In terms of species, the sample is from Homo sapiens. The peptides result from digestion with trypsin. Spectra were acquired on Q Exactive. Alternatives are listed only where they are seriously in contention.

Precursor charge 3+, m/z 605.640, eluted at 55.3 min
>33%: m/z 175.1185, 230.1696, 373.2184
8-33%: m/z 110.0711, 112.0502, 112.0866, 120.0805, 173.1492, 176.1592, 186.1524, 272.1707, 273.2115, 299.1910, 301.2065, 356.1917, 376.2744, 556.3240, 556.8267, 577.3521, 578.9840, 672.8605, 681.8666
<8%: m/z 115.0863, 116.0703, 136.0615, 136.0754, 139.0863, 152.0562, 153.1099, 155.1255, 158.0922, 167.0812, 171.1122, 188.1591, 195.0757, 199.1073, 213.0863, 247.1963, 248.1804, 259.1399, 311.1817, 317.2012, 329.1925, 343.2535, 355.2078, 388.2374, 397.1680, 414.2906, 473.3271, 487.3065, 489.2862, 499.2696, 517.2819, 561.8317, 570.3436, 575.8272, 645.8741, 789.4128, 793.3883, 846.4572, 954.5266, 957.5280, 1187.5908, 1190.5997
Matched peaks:
ion	m/z
Imm-R-NH3	112.0866
Imm-F	120.0805
y1-NH3	158.0922
y1	175.1185
cleaved tag	230.1696
b1	317.2012
y3-H3PO4	355.2078
b2	388.2374
a3	489.2862
b3-H2O	499.2696
b3	517.2819
int(K(tmt)PD)	570.3436
b6^2+	575.8272
b8-H2O^2+	672.8605
b8^2+	681.8666
b5	793.3883
Proposed sequence: (tmt)-SAEFEK(tmt)PDPT(ph)R
Certainty: more likely than not
Other candidates: (tmt)-S(ph)AEFEK(tmt)PDPTR - less likely
The peaks do not settle the modification site.
Protein match: Zinc finger CCHC domain-containing protein 17 (ZCCHC17, Q9NP64)
Location: 170-180
Species: Homo sapiens
Precursor neutral mass: 1813.898 Da